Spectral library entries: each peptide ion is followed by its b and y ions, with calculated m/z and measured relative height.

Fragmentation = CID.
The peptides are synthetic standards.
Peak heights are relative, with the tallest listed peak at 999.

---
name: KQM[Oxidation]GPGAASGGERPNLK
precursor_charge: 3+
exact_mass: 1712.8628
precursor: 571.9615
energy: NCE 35
mass: [257.161, 260.197, 314.200, 343.668, 378.722, 404.196, 407.233, 435.743, 461.218, 471.293, 479.259, 479.724, 514.778, 558.270, 578.807, 615.292, 622.296, 627.394, 655.844, 686.329, 727.844, 729.362, 756.436, 757.366, 784.386, 793.391, 813.458, 844.398, 870.479, 957.511, 958.441, 1028.548]
height: [20, 20, 100, 20, 20, 20, 40, 100, 20, 120, 200, 60, 160, 20, 40, 40, 120, 300, 599, 120, 220, 679, 40, 100, 999, 759, 80, 20, 160, 160, 60, 60]
label: ["b2", "y2", "y5(2+)", "b7(2+)", "y6(2+)", "b3", "y7(2+)", "y8(2+)", "b4", "y4", "y9(2+)", "b11(2+)", "y10(2+)", "b5", "y12(2+)", "b6", "b13(2+)", "y5", "y14(2+)", "b7", "b15(2+)", "y15(2+)", "y6", "b8", "b16(2+)", "y16(2+)", "y7", "b9", "y8", "y9", "b11", "y10"]

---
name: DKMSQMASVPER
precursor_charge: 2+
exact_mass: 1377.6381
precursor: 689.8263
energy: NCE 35
mass: [244.129, 304.162, 329.680, 375.170, 396.673, 401.214, 440.189, 459.229, 462.202, 489.723, 500.283, 502.745, 538.249, 568.265, 587.315, 590.260, 602.770, 632.313, 658.352, 721.301, 789.392, 792.338, 879.370, 917.451, 978.438, 1004.483, 1135.523, 1204.534]
height: [80, 20, 40, 130, 30, 999, 10, 10, 70, 10, 220, 20, 20, 20, 380, 100, 30, 500, 659, 140, 400, 190, 110, 230, 629, 619, 440, 90]
label: ["b2", "y2", "y6(2+)", "b3", "b7(2+)", "y3", "b8(2+)", "y8(2+)", "b4", "b9(2+)", "y4", "y9(2+)", "b10(2+)", "y10(2+)", "y5", "b5", "b11(2+)", "y11(2+)", "y6", "b6", "y7", "b7", "b8", "y8", "b9", "y9", "y10", "b11"]

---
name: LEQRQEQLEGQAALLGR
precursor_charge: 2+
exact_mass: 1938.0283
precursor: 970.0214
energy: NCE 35
mass: [345.224, 371.193, 458.309, 514.298, 527.294, 529.346, 600.383, 655.352, 670.334, 705.852, 728.441, 741.371, 784.395, 785.463, 848.958, 854.455, 912.453, 913.479, 914.505, 1025.537, 1027.589, 1154.580, 1155.648, 1211.601, 1284.691, 1339.660, 1410.697, 1412.749, 1481.734, 1594.818, 1707.902, 1764.924]
height: [37, 12, 49, 25, 74, 49, 62, 37, 37, 62, 37, 37, 308, 814, 999, 12, 123, 86, 160, 74, 148, 432, 530, 37, 111, 49, 37, 148, 62, 37, 12, 62]
label: ["y3", "b3", "y4", "y10(2+)", "b4", "y5", "y6", "b5", "b11(2+)", "b12(2+)", "y7", "b13(2+)", "b6", "y8", "y15(2+)", "b15(2+)", "b7", "y16(2+)", "y9", "b8", "y10", "b9", "y11", "b10", "y12", "b11", "b12", "y13", "b13", "b14", "b15", "b16"]

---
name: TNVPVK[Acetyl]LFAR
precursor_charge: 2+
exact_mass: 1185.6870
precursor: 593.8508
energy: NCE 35
mass: [216.098, 246.156, 315.166, 393.224, 436.771, 486.305, 506.309, 511.287, 676.414, 681.393, 775.482, 794.477, 872.535, 941.545, 971.604, 1012.583]
height: [250, 20, 240, 50, 150, 110, 40, 10, 30, 20, 20, 30, 999, 30, 100, 10]
label: ["b2", "y2", "b3", "y3", "y7(2+)", "y8(2+)", "y4", "b5", "y5", "b6", "y6", "b7", "y7", "b8", "y8", "b9"]

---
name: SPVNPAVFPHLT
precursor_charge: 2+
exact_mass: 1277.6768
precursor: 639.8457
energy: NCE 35
mass: [185.092, 284.160, 370.208, 398.203, 441.248, 467.261, 495.256, 498.269, 523.775, 547.803, 566.293, 580.317, 596.330, 614.330, 665.362, 713.398, 784.435, 812.430, 881.488, 909.483, 995.531, 1046.542, 1094.599]
height: [10, 120, 150, 330, 120, 280, 40, 50, 769, 30, 130, 729, 80, 679, 340, 100, 70, 170, 999, 30, 300, 50, 50]
label: ["b2", "b3", "y3", "b4", "y8(2+)", "y4", "b5", "y9(2+)", "b10(2+)", "y10(2+)", "b6", "b11(2+)", "y11(2+)", "y5", "b7", "y6", "y7", "b8", "y8", "b9", "y9", "b10", "y10"]

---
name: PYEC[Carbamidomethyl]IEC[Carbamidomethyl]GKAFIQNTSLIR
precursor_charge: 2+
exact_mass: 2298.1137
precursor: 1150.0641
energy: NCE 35
mass: [390.166, 401.287, 488.319, 550.197, 589.367, 645.880, 663.281, 674.391, 678.292, 703.410, 754.406, 792.323, 818.927, 831.468, 855.884, 875.469, 906.408, 944.552, 949.924, 952.354, 955.485, 1009.375, 1020.006, 1063.008, 1091.621, 1101.538, 1137.470, 1162.658, 1208.507, 1290.753, 1347.774, 1355.576, 1468.660, 1507.805, 1596.719, 1636.848, 1710.761, 1749.932, 1811.809, 1898.841, 1909.962]
height: [90, 10, 50, 110, 90, 20, 70, 10, 10, 180, 20, 180, 30, 549, 10, 60, 40, 509, 10, 110, 370, 90, 330, 40, 739, 150, 290, 999, 280, 210, 599, 300, 400, 719, 140, 579, 70, 130, 50, 30, 70]
label: ["b3", "y3", "y4", "b4", "y5", "y11(2+)", "b5", "y12(2+)", "b11(2+)", "y6", "y13(2+)", "b6", "y14(2+)", "y7", "b14(2+)", "y15(2+)", "b15(2+)", "y8", "b16(2+)", "b7", "y16(2+)", "b8", "y17(2+)", "b18(2+)", "y9", "y18(2+)", "b9", "y10", "b10", "y11", "y12", "b11", "b12", "y13", "b13", "y14", "b14", "y15", "b15", "b16", "y16"]

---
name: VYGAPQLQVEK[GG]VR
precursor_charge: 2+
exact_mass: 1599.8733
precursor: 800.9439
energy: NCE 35
mass: [263.139, 274.187, 320.160, 391.198, 516.325, 605.849, 616.309, 641.367, 645.368, 669.878, 729.393, 744.436, 751.410, 857.452, 872.495, 956.520, 985.579, 1085.563, 1113.637, 1210.690, 1327.700, 1338.749, 1426.769]
height: [20, 20, 90, 50, 80, 999, 20, 80, 140, 180, 50, 190, 80, 40, 150, 40, 120, 20, 20, 410, 20, 20, 50]
label: ["b2", "y2", "b3", "b4", "y3", "y9(2+)", "b6", "y10(2+)", "y4", "y11(2+)", "b7", "y5", "y12(2+)", "b8", "y6", "b9", "y7", "b10", "y8", "y9", "b11", "y11", "b12"]

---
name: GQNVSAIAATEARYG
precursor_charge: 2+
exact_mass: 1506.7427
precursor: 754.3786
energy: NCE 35
mass: [239.103, 300.130, 395.204, 399.199, 466.241, 476.248, 486.231, 511.767, 555.283, 557.268, 595.283, 604.817, 635.331, 661.839, 670.352, 696.331, 716.863, 725.868, 741.389, 767.368, 812.426, 838.405, 913.474, 951.489, 1022.527, 1042.516, 1109.559, 1113.553, 1208.627, 1269.655, 1322.670]
height: [80, 80, 230, 180, 410, 10, 80, 50, 20, 180, 420, 20, 729, 80, 340, 629, 739, 100, 310, 659, 320, 999, 250, 480, 240, 150, 799, 160, 70, 330, 70]
label: ["y2", "b3", "y3", "b4", "y4", "y9(2+)", "b5", "y10(2+)", "y11(2+)", "b6", "y5", "y12(2+)", "b13(2+)", "y13(2+)", "b7", "y6", "b14(2+)", "y14(2+)", "b8", "y7", "b9", "y8", "b10", "y9", "y10", "b11", "y11", "b12", "y12", "b13", "y13"]

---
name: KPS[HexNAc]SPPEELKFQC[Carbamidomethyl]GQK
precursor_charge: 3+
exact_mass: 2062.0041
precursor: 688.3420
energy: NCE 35
mass: [226.155, 332.193, 384.179, 448.226, 492.223, 504.768, 516.266, 569.290, 584.790, 603.298, 620.282, 633.811, 648.838, 722.372, 730.864, 767.350, 774.380, 786.401, 866.417, 895.445, 919.435, 926.447, 958.957, 967.962, 1008.530, 1055.489, 1137.572, 1168.573, 1363.667, 1460.720]
height: [30, 20, 30, 80, 70, 410, 10, 90, 20, 60, 50, 10, 20, 20, 120, 430, 80, 10, 999, 100, 60, 40, 20, 220, 30, 90, 20, 40, 10, 30]
label: ["b2", "y3", "y6(2+)", "y7(2+)", "y4", "y8(2+)", "b3", "y9(2+)", "b9(2+)", "b4", "y5", "y10(2+)", "b10(2+)", "b11(2+)", "y12(2+)", "y6", "y13(2+)", "b12(2+)", "b13(2+)", "y7", "y14(2+)", "b7", "b15(2+)", "y15(2+)", "y8", "b8", "y9", "b9", "y11", "y12"]

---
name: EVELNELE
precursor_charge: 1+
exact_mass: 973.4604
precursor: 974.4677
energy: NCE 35
mass: [358.161, 471.245, 504.230, 585.288, 617.314, 714.330, 746.357, 827.415, 845.425]
height: [30, 50, 130, 130, 150, 549, 190, 999, 20]
label: ["b3", "b4", "y4", "b5", "y5", "b6", "y6", "b7", "y7"]

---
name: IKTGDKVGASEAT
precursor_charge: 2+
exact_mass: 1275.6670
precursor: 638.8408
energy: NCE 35
mass: [242.186, 343.234, 381.703, 400.255, 407.177, 467.727, 479.272, 515.282, 518.251, 535.236, 543.793, 579.312, 582.299, 742.446, 762.399, 799.467, 870.504, 934.448, 957.536, 1035.495, 1086.579]
height: [110, 40, 70, 20, 50, 30, 90, 440, 60, 200, 559, 779, 509, 70, 140, 40, 40, 230, 10, 999, 80]
label: ["b2", "b3", "y8(2+)", "b4", "y4", "y10(2+)", "b10(2+)", "b5", "y11(2+)", "y6", "b11(2+)", "b12(2+)", "y12(2+)", "b7", "y8", "b8", "b9", "y10", "b10", "y11", "b11"]

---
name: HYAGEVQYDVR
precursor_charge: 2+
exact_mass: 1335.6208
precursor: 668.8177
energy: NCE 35
mass: [274.187, 301.130, 372.167, 389.214, 429.188, 552.278, 558.231, 600.288, 657.299, 680.336, 779.405, 785.358, 908.447, 948.421, 965.469, 1036.506, 1063.448, 1162.516, 1199.569]
height: [400, 370, 40, 20, 20, 40, 80, 70, 60, 80, 120, 50, 40, 30, 320, 999, 689, 20, 200]
label: ["y2", "b2", "b3", "y3", "b4", "y4", "b5", "y10(2+)", "b6", "y5", "y6", "b7", "y7", "b8", "y8", "y9", "b9", "b10", "y10"]